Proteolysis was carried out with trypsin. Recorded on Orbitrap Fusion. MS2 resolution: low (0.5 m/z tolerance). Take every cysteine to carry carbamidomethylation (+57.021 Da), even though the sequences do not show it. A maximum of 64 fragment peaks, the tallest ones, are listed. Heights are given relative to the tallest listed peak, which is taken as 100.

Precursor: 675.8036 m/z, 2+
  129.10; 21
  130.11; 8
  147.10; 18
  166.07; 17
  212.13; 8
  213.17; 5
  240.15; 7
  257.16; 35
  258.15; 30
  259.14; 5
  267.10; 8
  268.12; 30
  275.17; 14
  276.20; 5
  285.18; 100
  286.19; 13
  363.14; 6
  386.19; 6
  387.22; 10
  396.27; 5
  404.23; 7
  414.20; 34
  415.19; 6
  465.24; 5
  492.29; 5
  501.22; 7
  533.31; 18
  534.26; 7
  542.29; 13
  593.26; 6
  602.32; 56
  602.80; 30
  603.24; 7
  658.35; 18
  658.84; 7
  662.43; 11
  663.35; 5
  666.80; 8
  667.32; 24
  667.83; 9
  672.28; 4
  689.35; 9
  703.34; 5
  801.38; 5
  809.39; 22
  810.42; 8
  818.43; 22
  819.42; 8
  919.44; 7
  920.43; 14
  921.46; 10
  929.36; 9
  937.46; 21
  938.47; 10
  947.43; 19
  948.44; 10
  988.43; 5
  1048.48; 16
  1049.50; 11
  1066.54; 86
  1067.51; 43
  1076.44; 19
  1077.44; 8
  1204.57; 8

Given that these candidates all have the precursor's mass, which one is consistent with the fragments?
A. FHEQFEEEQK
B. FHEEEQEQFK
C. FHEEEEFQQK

The answer is A, FHEQFEEEQK. Per candidate, the matched b and y ions number 18 for A, 13 for B and 15 for C.

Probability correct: 0.99
Fragment annotation: 147.10 y(1), 275.17 y(2), 404.23 y(3), 533.31 y(4), 662.43 y(5), 809.39 y(6), 937.46 y(7), 1066.54 y(8), 602.32 y(9)++, 285.18 b(2), 414.20 b(3), 542.29 b(4), 689.35 b(5), 818.43 b(6), 947.43 b(7), 1076.44 b(8), 1204.57 b(9), 129.10 y(1)-H2O, 387.22 y(3)-NH3, 920.43 y(7)-NH3, 593.26 y(9)-H2O++, 267.10 b(2)-H2O, 268.12 b(2)-NH3, 672.28 b(5)-NH3, 801.38 b(6)-NH3, 929.36 b(7)-H2O, 257.16 a(2), 1048.48 y(8)-H2O or a(8), 666.80 precursor-H2O++, 415.19 b(3) M+1, 534.26 y(4) M+1, 663.35 y(5) M+1, 810.42 y(6) M+1, 819.42 b(6) M+1, 921.46 y(7)-NH3 M+1, 938.47 y(7) M+1, 948.44 b(7) M+1, 1067.51 y(8) M+1, 1077.44 b(8) M+1